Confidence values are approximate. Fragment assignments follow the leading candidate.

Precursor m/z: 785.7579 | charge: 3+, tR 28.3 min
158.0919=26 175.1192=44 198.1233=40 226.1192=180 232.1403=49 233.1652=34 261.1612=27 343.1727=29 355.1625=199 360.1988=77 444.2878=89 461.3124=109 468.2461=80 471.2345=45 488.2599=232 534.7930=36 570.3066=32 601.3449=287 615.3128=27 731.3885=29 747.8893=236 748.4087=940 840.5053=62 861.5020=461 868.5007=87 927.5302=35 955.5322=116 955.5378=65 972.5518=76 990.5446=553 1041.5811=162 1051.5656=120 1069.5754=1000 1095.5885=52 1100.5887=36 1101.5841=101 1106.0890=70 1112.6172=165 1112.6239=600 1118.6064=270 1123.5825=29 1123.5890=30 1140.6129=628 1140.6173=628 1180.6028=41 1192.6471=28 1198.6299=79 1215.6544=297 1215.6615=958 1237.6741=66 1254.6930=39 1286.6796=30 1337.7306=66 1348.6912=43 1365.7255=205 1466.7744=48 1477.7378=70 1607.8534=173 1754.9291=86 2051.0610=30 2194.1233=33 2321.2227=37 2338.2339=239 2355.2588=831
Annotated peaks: y1 (175.1192); y2 (232.1403); y3 (360.1988); y4 (488.2599); y5 (601.3449); y6 (748.4087); y7 (861.5020); y8 (990.5446); y9 (1118.6064); y10 (1215.6544); y11 (1286.6796); b1 (461.3124); b4 (868.5007); b5 (955.5322); b6 (1069.5754); b7 (1140.6129); b8 (1237.6741); b9 (1365.7255); b10++ (747.8893); b11 (1607.8534); b12 (1754.9291); y1-NH3 (158.0919); y3-NH3 (343.1727); y4-NH3 (471.2345); y6-NH3 (731.3885); y9-H2O (1100.5887); y9-NH3 (1101.5841); y10-NH3 (1198.6299); b6-H2O (1051.5656); b7-NH3 (1123.5825); b9-NH3 (1348.6912); b10-NH3 (1477.7378); a4 (840.5053); a6 (1041.5811); a7 (1112.6172); a9 (1337.7306); precursor (2355.2588); int. PQ-CO (198.1233); int. PQ (226.1192); int. IF-CO (233.1652); int. IF (261.1612); int. PQE (355.1625); int. PQEI (468.2461); int. PQEIF (615.3128)
Putative peptide: [iTRAQ8plex]-RPFYSNAPQEIFIQQGR [99%]
Mods: an iTRAQ 8-plex tag on the N-terminus
Calculated monoisotopic mass: 2354.2438 Da
Precursor error: +3.4 ppm
Intensity explained: 73%
Bond coverage: 14 of 16
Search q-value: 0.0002
Neutral mass: 2354.252 Da
Order not shown by the fragments: P2-Y4

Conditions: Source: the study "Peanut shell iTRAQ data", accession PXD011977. Sample species: Arachis hypogaea. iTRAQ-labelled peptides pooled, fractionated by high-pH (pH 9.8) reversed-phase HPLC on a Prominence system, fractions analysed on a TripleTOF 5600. Digest: trypsin. The mass spectrometer was TripleTOF 5600.